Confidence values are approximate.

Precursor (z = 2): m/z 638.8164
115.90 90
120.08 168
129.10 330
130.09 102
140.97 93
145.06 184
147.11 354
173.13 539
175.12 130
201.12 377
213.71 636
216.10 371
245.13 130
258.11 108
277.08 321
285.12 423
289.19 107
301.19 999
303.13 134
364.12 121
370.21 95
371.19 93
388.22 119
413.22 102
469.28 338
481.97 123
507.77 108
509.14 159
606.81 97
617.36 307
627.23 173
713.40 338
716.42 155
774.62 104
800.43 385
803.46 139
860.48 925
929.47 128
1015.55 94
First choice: SLM(ox)ESPFPAPGK
Estimated probability: 0.99
PTMs: oxidation on M3; Chemical formula: C57H89N13O18S; Share of listed intensity explained: 45%; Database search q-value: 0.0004; Species: Mus musculus; Neutral mass: 1275.618 Da
Explained peaks:
m/z 147.11: y1
m/z 301.19: y3
m/z 469.28: y5
m/z 713.40: y7
m/z 800.43: y8
m/z 929.47: y9
m/z 201.12: b2
m/z 129.10: y1-H2O
m/z 130.09: y1-NH3
m/z 173.13: a2
m/z 606.81: prec-CH4SO²⁺
m/z 364.12: M(ox)ES internal
m/z 413.22: PFPA internal
m/z 120.08: imm. F
Likely co-fragmented peptide: SGASLGSVSQLAAK [z=2] - b2 145.06, b3 216.10, y3 289.19, b4 303.13, y6 617.36, y7 716.42, y8 803.46, y9 860.48

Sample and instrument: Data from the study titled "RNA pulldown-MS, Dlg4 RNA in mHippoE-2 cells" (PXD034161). Species: Mus musculus. Recorded for this sample: strain: mHippoE-2; material: hippocampal cell line lysate; extract: RNA pulldown, streptavidin-agarose, biotin elution. The protease here was trypsin. These spectra were measured on Q Exactive HF.